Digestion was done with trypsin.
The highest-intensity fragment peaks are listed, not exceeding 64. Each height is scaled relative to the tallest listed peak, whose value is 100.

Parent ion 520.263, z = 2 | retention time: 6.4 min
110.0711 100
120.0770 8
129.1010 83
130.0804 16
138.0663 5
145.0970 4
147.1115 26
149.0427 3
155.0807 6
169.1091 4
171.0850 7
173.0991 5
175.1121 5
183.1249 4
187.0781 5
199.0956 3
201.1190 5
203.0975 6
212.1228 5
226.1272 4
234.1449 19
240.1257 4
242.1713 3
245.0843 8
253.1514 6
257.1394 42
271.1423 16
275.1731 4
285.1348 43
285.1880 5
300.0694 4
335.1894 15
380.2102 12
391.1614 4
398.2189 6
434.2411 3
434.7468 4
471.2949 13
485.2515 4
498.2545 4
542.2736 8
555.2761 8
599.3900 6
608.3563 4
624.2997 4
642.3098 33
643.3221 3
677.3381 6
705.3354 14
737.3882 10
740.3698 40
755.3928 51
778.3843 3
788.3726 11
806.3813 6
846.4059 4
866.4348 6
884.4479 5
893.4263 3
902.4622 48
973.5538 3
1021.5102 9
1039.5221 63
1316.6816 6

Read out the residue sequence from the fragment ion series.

The precursor's neutral mass is 1038.511 Da, given m/z 520.263 and charge 2+.

In the y series, reading runs from the C-terminus and begins at water plus a proton (19.018):
y1 147.1115: +128.0937 = K
y2 234.1449: +87.0334 = S
y3 335.1894: +101.0445 = T
y4 498.2545: +163.0651 = Y
y5 555.2761: +57.0216 = G
y6 642.3098: +87.0337 = S
y7 755.3928: +113.0830 = L/I
y8 902.4622: +147.0694 = F
Step from the last y ion to MH+: 137.06 = H

With a proton (1.007) as the starting point, the b ladder from the N-terminus reads:
b2 285.1348: +284.1275 = a gap that may be F + H (this step gives no order)
b3 398.2189: +113.0841 = L/I
b4 485.2515: +87.0326 = S
b5 542.2736: +57.0221 = G
b6 705.3354: +163.0618 = Y
b7 806.3813: +101.0459 = T
Between the last b ion and the whole peptide (MH+ - H2O): 215.13 = a gap that may be K + S (this step gives no order)

The sequence assigned to this spectrum is HFISGYTSK, and its computed mass is 1038.513 Da. The mass differences alone cannot distinguish L from I.

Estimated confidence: 99%
Explained peaks: 110.0711 (imm. H) | 129.1010 (y1-H2O) | 1039.5221 (p) | 755.3928 (y7) | 902.4622 (y8) | 285.1348 (b2) | 257.1394 (a2) | 642.3098 (y6) | 147.1115 (y1) | 234.1449 (y2) | 335.1894 (y3) | 705.3354 (b6) | 380.2102 (b3-H2O) | 788.3726 (b7-H2O) | 737.3882 (y7-H2O) | 555.2761 (y5) | 542.2736 (b5) | 677.3381 (a6) | 398.2189 (b3) | 806.3813 (b7) | 884.4479 (y8-H2O) | 498.2545 (y4) | 624.2997 (y6-H2O) | 485.2515 (b4) | 778.3843 (a7)